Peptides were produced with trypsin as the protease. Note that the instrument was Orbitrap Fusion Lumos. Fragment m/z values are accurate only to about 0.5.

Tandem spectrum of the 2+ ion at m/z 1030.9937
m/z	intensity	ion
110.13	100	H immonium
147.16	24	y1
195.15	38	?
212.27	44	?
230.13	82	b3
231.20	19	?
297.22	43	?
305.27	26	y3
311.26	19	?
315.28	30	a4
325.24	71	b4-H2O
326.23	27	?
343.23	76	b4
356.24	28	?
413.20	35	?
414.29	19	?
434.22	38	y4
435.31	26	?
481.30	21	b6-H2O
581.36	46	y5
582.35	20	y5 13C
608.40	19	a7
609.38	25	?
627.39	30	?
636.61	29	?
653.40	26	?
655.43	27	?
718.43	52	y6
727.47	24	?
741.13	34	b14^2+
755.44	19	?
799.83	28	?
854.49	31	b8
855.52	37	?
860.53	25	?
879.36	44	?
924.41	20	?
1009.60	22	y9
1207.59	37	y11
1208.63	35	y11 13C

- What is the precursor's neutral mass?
  Result 2059.973 Da; calc: (m/z − 1.00728) × 2.

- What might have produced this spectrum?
  GATIVGHW[Dioxidation]PTAGYHFEASK - 90%

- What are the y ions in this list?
  y1, y3, y4, y5, y6, y9 and y11.

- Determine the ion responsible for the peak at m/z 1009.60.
  m/z 1009.60 is assigned as y9, that is, the last 9 residues (AGYHFEASK), charge 1+.